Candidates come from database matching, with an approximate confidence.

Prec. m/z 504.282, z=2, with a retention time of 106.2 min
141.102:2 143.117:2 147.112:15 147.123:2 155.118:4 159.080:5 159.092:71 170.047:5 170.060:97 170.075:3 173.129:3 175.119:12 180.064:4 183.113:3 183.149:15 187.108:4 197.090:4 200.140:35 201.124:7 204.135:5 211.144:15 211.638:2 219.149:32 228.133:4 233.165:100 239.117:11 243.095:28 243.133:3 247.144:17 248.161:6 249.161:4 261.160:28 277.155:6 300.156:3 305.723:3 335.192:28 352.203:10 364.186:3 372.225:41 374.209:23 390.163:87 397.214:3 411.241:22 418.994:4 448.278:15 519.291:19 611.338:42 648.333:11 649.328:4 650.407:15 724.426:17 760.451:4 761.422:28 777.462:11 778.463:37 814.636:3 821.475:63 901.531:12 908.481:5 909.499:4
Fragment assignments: 147.11 y1, 204.14 y2, 372.23 y4, 519.29 y5, 648.33 y6, 761.42 y7, 908.48 y8, 247.14 b2, 187.11 y2-17, 219.15 a2
Matches:
1. VFLEFPAGK (0.98)
PTMs: none; Formula: C50H74N10O12; Calculated mass: 1006.5488 Da
Another precursor seems to contribute: WPLYLSTK [z=2] - 248.16 y2, 335.19 y3, 448.28 y4, 611.34 y5, 724.43 y6, 821.48 y7

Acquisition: Sample details: organism: Bdellovibrio bacteriovorus; material: cells; extract: whole cell extract; method: Q Exactive, HCD, 120 min gradient. Protein cleavage by trypsin. Fragment ions were generated by HCD.